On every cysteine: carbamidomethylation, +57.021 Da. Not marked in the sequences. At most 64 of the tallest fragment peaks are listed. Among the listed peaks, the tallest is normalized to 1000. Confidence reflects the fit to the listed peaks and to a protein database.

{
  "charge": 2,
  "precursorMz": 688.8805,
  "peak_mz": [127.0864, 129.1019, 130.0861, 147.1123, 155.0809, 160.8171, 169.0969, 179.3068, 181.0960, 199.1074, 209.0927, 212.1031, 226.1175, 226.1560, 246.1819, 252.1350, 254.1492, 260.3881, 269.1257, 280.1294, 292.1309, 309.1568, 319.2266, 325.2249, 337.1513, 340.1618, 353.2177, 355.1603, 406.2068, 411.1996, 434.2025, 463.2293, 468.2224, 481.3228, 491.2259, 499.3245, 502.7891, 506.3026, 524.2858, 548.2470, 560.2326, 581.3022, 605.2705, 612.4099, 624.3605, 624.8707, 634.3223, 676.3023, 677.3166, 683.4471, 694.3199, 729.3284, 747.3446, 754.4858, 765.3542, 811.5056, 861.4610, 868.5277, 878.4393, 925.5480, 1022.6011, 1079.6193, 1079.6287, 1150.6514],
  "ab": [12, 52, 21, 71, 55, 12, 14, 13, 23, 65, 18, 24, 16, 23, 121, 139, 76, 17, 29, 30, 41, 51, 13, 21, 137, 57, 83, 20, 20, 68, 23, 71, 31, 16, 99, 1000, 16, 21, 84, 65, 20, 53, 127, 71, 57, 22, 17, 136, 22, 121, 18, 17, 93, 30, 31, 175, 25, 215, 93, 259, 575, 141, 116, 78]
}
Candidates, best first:
1. EPAGPGGGAAIPGVVK (prob. 99%)
Modifications: none
Elemental formula: C61H101N17O19
Calculated monoisotopic mass: 1375.7460 Da
Mass error: +0.4 ppm
Cleavages seen: 13 of 15
From protein: Insulin-degrading enzyme (LOC113505516, A0A7E5WU41)
Residues: 22-37
Measured neutral mass: 1375.746 Da
Order taken from the database: P12-V14
Fragment assignments: 127.0864 internal GP-CO; 129.1019 y1-H2O+; 130.0861 y1-NH3+; 147.1123 y1+; 155.0809 internal GP; 169.0969 internal PA; 199.1074 a2+; 209.0927 b2-H2O+; 212.1031 internal GPG; 226.1175 internal PAG; 246.1819 y2+; 254.1492 internal PGV; 269.1257 internal GPGG; 280.1294 b3-H2O+; 337.1513 b4-H2O+; 340.1618 internal PGGGA; 353.2177 internal AAIP; 355.1603 b4+; 411.1996 internal PGGGAA; 434.2025 b5-H2O+; 491.2259 b6-H2O+; 499.3245 y5+; 548.2470 b7-H2O+; 605.2705 b8-H2O+; 612.4099 y6+; 624.3605 y15++; 676.3023 b9-H2O+; 683.4471 y7+; 694.3199 b9+; 747.3446 b10-H2O+; 754.4858 y8+; 765.3542 b10+; 811.5056 y9+; 868.5277 y10+; 878.4393 b11+; 925.5480 y11+; 1022.6011 y12+; 1079.6193 y13+; 1150.6514 y14+

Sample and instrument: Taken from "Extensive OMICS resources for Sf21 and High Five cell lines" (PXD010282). The study covers Spodoptera frugiperda and Trichoplusia ni. Digestion of the proteins employed trypsin. These are deconvoluted peaks, so an ion of higher charge, the precursor included, can appear at its 1+ m/z.